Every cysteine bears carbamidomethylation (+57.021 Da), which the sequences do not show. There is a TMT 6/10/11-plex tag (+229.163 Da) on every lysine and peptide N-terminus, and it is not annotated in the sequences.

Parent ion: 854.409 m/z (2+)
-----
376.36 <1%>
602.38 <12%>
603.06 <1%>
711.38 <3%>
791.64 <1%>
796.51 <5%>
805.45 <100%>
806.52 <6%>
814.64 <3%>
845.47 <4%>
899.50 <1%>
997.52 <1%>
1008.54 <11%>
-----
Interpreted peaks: 376.36 = y1, 602.38 = y3, 711.38 = b5, 805.45 = prec-H3PO4²⁺, 845.47 = prec-H2O²⁺, 899.50 = y8-H3PO4, 1008.54 = b10-H3PO4
Proposed sequence: SHGAEGGGGS(ph)PEK (confidence 0.90)
PTMs: phosphorylation on S10
Chemical formula: C62[13C]8H113N18[15N]2O27P
Intensity explained: 88%
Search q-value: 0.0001
Protein: Ubiquitin carboxyl-terminal hydrolase MINDY-1 (Mindy1, Q76LS9)
Position in protein: 373-385
Organism: Mus musculus
Neutral mass: 1706.803 Da

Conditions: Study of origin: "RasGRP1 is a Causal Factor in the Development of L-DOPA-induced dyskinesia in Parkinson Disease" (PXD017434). Material from Mus musculus was analysed. Sample details: material: striatum; treatment: L-DOPA; extract: phosphopeptide enrichment (Fe-NTA). Proteins were subjected to digestion with trypsin. Mass spectrometer: Orbitrap Fusion. Fragmentation method: CID. Low-resolution MS/MS; allow 0.5 m/z on fragment masses.